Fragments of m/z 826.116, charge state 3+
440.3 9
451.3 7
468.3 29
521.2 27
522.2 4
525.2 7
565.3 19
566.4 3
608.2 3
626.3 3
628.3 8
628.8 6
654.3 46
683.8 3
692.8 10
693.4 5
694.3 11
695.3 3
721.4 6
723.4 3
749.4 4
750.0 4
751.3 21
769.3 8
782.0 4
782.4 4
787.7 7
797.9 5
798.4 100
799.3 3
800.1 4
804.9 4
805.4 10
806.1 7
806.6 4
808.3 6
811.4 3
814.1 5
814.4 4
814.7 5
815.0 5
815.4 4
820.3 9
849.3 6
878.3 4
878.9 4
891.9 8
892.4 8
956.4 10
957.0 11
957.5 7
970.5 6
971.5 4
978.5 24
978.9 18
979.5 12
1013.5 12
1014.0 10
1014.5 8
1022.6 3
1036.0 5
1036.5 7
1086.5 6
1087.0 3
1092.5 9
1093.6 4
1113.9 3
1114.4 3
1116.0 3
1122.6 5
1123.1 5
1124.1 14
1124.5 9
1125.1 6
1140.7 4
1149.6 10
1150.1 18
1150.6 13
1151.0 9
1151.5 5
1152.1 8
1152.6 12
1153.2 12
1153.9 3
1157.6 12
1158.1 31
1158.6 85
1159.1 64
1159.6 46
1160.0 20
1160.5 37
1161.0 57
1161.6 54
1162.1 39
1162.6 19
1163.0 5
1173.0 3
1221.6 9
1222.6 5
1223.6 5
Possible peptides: {"[TMTpro]-TDSLQNEEK[TMTpro]EENK[TMTpro]": 0.90}
Modifications: a TMTpro tag on the N-terminus, a TMTpro tag on K9 and a TMTpro tag on K13 | Chemical formula: C86[13C]21H177N21[15N]6O38 | Monoisotopic mass: 2475.3274 Da | Cleavages seen: 9 of 12 | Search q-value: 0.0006 | Protein's organism: Macaca mulatta | Observed mass: 2475.326 Da
Ions assigned: 451.3 y1, 565.3 y2, 694.3 y3, 628.3 y5²⁺, 692.8 y6²⁺, 978.5 y11²⁺, 521.2 b2, 608.2 b3, 721.4 b4, 849.3 b5, 1092.5 b7, 1221.6 b8, 957.0 b11²⁺, 1013.5 b12²⁺, 805.4 y4-H2O or y8-H2O²⁺, 820.3 parent-H2O³⁺, 522.2 b2 M+1, 566.4 y2 M+1, 695.3 y3 M+1, 1093.6 b7 M+1, 1222.6 b8 M+1

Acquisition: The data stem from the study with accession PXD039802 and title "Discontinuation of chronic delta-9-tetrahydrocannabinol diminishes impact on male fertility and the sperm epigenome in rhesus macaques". Origin (species): Macaca mulatta. Enzymatic digestion was performed using trypsin. Mass spectrometer: Orbitrap Fusion. Low-resolution MS/MS; allow 0.5 m/z on fragment masses.